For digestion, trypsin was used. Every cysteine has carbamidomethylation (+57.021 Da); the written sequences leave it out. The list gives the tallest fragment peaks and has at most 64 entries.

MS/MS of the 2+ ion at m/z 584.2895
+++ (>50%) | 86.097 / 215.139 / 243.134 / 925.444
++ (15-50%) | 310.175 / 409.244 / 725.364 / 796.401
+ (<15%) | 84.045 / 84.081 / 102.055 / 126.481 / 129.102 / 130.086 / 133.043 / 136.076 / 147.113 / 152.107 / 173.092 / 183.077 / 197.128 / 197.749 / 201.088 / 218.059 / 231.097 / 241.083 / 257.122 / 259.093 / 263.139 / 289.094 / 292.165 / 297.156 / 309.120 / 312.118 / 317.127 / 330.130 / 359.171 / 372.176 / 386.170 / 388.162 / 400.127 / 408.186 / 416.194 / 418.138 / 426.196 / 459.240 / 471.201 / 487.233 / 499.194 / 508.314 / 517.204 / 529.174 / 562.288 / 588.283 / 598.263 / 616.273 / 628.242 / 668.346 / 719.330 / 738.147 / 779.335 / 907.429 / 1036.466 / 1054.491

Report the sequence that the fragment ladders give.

The precursor ion at m/z 584.2895 carries charge 2+, so its neutral mass is 1166.564 Da.

y series, read from the C-terminus, beginning at water plus a proton (19.018):
y1 147.113: +128.095 = K
y2 310.175: +163.062 = Y
y3 409.244: +99.069 = V
y4 508.314: +99.070 = V
y5 668.346: +160.032 = C(+57.02)
y6 725.364: +57.018 = G
y7 796.401: +71.037 = A
y8 925.444: +129.043 = E
y9 1054.491: +129.047 = E
Final y -> MH+: 113.08 = L/I

Start at 1.007 (a proton) and follow the b series from the N-terminus:
b2 243.134: +242.127 = a gap that could be E + L/I, or K + N
b3 372.176: +129.042 = E

The peptide matched here is LEEAGCVVYK; its mass is calculated as 1166.564 Da. Caveat: nothing in these steps tells L from I.

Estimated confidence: 0.99
Assigned peaks: 84.05 Imm-E-H2O | 84.08 Imm-K-NH3 | 86.10 Imm-L/I | 102.06 Imm-E | 129.10 y1-H2O | 130.09 y1-NH3 | 133.04 Imm-C(cam) | 136.08 Imm-Y | 147.11 y1 | 173.09 internal EA-CO | 183.08 internal EA-H2O | 201.09 internal EA | 215.14 a2 | 218.06 internal GC | 231.10 internal EE-CO | 241.08 internal EE-H2O | 243.13 b2 | 259.09 internal EE | 263.14 internal VY | 289.09 internal AGC | 292.17 y2-H2O | 310.18 y2 | 312.12 internal EEA-H2O | 317.13 internal GCV | 330.13 internal EEA | 372.18 b3 | 388.16 internal AGCV | 409.24 y3 | 416.19 internal GCVV | 418.14 internal EAGC | 508.31 y4 | 668.35 y5 | 725.36 y6 | 796.40 y7 | 907.43 y8-H2O | 925.44 y8 | 1036.47 y9-H2O | 1054.49 y9